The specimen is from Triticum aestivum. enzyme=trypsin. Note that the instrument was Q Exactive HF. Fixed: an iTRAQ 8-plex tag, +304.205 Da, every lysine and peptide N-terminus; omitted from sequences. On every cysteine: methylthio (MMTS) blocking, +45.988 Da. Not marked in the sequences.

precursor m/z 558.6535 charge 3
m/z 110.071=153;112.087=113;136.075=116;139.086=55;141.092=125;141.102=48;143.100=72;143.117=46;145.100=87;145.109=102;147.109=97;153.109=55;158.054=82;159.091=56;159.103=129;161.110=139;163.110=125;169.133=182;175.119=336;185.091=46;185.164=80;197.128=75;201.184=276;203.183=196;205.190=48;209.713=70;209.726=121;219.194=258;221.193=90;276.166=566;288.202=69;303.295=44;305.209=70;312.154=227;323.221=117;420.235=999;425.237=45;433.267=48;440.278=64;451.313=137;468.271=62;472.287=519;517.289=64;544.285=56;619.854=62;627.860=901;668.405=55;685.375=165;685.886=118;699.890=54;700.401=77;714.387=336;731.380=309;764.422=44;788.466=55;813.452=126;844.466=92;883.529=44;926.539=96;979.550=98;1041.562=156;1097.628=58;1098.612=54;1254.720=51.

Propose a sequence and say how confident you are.
1. DPVDLVGIRETR	almost certain

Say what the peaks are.
420.235 is b1; 627.860 is y11++; 276.166 is y2; 472.287 is y8++; 175.119 is y1; 714.387 is y6-NH3; 731.380 is b4; 312.154 is int. PVD; 169.133 is int. PV-CO; 1041.562 is y9-NH3; 813.452 is y7-NH3; 112.087 is R-NH3 immonium; 926.539 is y8-NH3; 844.466 is b5; 197.128 is int. PV; 305.209 is intact tag; 517.289 is b2; 544.285 is y4-NH3; 699.890 is b10++; 1254.720 is y11; 425.237 is int. PVDL